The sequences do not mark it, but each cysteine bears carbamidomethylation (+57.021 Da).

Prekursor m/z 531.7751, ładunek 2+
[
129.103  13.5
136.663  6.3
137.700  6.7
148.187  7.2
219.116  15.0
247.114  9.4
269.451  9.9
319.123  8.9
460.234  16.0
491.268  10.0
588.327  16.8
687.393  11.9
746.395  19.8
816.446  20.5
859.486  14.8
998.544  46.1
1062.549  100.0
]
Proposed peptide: M[Oxidation]VEVKPGMR (0.99)
Chemical formula: C44H79N13O13S2 | Calculated monoisotopic mass: 1061.5362 Da | Error: -0.5 ppm | Backbone bonds with an ion: 4 of 8 | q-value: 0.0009 | Stretches of unproven order: M1-V2, P6-R9
Fragment assignments:
- 1062.55: parent
- 816.45: y7
- 588.33: y5
- 460.23: y4
- 219.12: a2
- 687.39: y6
- 247.11: b2

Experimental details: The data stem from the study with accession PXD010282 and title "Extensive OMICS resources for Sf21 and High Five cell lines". Species in the dataset: Spodoptera frugiperda and Trichoplusia ni. Sample conditions: strain: High Five; material: cells; extract: tryptic peptides, high pH reversed-phase prefractionated; method: MaxQuant Andromeda peak list, HCD FTMS. Protein cleavage by trypsin. The peak lists were processed by MaxQuant, which moves fragments of known charge to their 1+ m/z.